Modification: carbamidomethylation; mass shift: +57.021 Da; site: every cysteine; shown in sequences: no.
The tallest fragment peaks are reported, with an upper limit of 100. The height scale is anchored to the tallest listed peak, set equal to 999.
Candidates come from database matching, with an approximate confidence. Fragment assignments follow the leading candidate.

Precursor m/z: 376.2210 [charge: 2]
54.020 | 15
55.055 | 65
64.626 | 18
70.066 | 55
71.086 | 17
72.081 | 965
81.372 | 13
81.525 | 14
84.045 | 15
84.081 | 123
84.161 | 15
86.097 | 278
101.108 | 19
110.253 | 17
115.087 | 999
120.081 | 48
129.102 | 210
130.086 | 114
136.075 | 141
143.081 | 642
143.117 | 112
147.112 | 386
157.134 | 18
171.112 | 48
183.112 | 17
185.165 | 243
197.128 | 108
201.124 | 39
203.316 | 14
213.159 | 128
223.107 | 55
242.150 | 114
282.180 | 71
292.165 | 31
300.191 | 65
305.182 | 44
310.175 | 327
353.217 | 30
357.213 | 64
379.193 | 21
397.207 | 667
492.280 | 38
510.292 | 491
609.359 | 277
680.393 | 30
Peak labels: y1 at 147.11; y2 at 310.18; y3 at 397.21; y4 at 510.29; y5 at 609.36; y5^2+ at 305.18; y6 at 680.39; b2 at 143.08; b3 at 242.15; y1-H2O at 129.10; y1-NH3 at 130.09; y2-H2O at 292.17; y3-H2O at 379.19; y4-H2O at 492.28; a2 at 115.09; AV-CO internal at 143.12; AV internal at 171.11; IS-H2O internal at 183.11; VI-CO internal at 185.17; IS internal at 201.12; VI internal at 213.16; VIS-H2O internal at 282.18; VIS internal at 300.19; V immonium at 72.08; K-NH3 immonium at 84.08; L/I immonium at 86.10; K immonium at 101.11; Y immonium at 136.08
Match: AAVISYK
Confidence: firm
Modifications: none; Chemical formula: C35H58N8O10; Backbone bonds with an ion: 6 of 6; Protein match: Inner spore coat protein (BATR1942_18400, A0ABM5M311); Protein positions: 197-203; Species: Bacillus atrophaeus; Measured neutral mass: 750.427 Da; Order not fixed by the main ion series: none

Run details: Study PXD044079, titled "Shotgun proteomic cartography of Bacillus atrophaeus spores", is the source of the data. Origin (species): Bacillus atrophaeus ATCC 9372. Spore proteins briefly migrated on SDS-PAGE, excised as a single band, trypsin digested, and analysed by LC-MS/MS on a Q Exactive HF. Sample details: strain: ATCC 9372; material: spores; extract: SDS-PAGE single band, trypsin digest. Digestion was done with trypsin. Tandem mass spectra were obtained on Q Exactive HF.